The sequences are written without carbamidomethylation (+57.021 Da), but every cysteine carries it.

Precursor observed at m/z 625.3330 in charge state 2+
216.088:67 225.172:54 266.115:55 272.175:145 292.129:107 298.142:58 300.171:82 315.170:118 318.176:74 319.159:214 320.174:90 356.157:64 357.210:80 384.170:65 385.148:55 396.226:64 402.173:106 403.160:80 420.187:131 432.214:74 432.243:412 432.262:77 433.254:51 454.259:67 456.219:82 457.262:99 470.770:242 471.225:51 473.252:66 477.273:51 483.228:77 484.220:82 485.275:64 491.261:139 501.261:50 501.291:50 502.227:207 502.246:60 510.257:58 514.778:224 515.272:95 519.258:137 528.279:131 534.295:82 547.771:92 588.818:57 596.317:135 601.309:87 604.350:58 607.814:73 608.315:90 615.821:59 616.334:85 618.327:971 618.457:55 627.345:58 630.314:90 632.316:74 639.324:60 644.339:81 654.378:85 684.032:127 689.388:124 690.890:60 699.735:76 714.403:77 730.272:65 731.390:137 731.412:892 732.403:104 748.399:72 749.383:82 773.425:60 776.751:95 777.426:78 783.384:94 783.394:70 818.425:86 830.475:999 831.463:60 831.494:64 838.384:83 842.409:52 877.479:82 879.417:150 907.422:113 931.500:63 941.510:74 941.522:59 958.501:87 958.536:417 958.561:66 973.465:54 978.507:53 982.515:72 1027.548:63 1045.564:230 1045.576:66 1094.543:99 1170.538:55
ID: GFSQVLWLDGK (prob. 99%)
Modified residues: none
Molecular formula: C59H88N14O16
Organism: Candidatus Lokiarchaeum
Observed mass: 1248.651 Da
Residues whose order the peaks leave open: G1-F2, D9-K11
Ion assignments:
mz,ion
319.159,y3
432.243,y4
618.327,y5
731.412,y6
830.475,y7
958.536,y8
1045.564,y9
292.129,b3
420.187,b4
519.258,b5
818.425,b7
931.500,b8
601.309,y5-NH3
941.510,y8-NH3
470.770,y8-H2O++
1027.548,y9-H2O
514.778,y9-NH3++
402.173,b4-H2O
403.160,b4-NH3
502.227,b5-NH3
491.261,a5
616.334,prec-H2O++
272.175,int(LW-CO)
300.171,int(LW)
528.279,int(LWLD)

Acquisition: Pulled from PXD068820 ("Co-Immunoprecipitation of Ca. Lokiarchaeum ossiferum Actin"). Organism of origin: Candidatus Lokiarchaeum ossiferum. Sample conditions: material: formaldehyde-crosslinked cell lysate; treatment: anti-Lokiactin antibody pull-down; extract: immunoprecipitation, on-bead digest. The protease used was trypsin. The instrument used was timsTOF HT.